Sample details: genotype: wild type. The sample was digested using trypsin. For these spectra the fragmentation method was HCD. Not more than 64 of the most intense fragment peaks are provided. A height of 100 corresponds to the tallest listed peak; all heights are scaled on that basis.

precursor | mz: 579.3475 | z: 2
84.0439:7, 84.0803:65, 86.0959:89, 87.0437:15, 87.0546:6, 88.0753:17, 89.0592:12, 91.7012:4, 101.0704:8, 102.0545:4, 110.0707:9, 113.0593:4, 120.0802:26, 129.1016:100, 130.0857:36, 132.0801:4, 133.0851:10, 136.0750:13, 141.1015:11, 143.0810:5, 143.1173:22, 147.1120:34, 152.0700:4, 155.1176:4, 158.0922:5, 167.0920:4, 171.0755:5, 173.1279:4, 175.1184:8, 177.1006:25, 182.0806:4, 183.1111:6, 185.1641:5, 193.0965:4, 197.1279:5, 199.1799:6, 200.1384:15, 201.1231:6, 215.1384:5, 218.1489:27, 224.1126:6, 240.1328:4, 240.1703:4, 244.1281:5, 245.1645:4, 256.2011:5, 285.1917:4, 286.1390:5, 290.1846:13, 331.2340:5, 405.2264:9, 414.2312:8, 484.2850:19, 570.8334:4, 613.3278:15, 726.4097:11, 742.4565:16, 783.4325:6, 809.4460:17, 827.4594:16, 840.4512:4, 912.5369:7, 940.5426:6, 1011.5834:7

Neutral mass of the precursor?
Take the m/z, subtract 1.00728, multiply what remains by 2, and you get 1156.680 Da.

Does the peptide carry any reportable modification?
No, nothing to report.

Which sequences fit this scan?
1. RVLDELTLAK | 0.99

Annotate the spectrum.
84.0439 -> imm(E-H2O), 84.0803 -> imm(K-NH3), 86.0959 -> imm(L/I), 102.0545 -> imm(E), 129.1016 -> y1-H2O, 130.0857 -> y1-NH3, 147.1120 -> y1, 200.1384 -> y2-H2O, 201.1231 -> y2-NH3, 218.1489 -> y2, 331.2340 -> y3, 405.2264 -> b7-H2O 2+, 414.2312 -> b7 2+, 484.2850 -> b4, 570.8334 -> parent-NH3 2+, 613.3278 -> b5, 726.4097 -> b6, 809.4460 -> b7-H2O, 827.4594 -> b7, 940.5426 -> b8, 1011.5834 -> b9

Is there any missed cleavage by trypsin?
Yes, 1: after R1.

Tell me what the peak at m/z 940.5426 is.
The peak at m/z 940.5426 is b8: the first 8 residues (RVLDELTL), charge 1+.